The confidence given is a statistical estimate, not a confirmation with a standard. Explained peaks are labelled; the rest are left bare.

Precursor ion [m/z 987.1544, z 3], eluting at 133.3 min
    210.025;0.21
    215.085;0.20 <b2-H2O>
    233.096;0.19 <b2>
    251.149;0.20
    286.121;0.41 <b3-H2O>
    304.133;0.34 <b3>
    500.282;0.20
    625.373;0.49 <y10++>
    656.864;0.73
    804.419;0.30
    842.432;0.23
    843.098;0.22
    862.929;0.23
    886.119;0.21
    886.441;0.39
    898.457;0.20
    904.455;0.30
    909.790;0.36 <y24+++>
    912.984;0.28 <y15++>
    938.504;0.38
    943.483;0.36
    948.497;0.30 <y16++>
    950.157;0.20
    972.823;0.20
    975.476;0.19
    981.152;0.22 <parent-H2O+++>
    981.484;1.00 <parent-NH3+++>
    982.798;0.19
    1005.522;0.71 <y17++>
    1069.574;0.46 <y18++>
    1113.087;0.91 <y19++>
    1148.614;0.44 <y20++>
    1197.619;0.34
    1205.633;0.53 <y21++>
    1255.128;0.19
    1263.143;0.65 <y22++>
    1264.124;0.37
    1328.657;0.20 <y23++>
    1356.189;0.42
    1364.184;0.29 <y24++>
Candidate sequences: {"MTAMDNASKNASEMIDKLTLTFNRTR": "highly likely, 90%"}
Formula: C122H207N37O42S3
Calculated mass: 2958.4361 Da
Mass error: +1.8 ppm
Matched intensity: 56%
Cleavages seen: 11 of 25
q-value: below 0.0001
Neutral mass: 2958.441 Da
Order not shown by the fragments: M1-T2, S12-D16, K17-R26

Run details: Species listed for the study: Homo sapiens and Mus musculus. Digestion enzyme: trypsin. Which instrument? Q Exactive.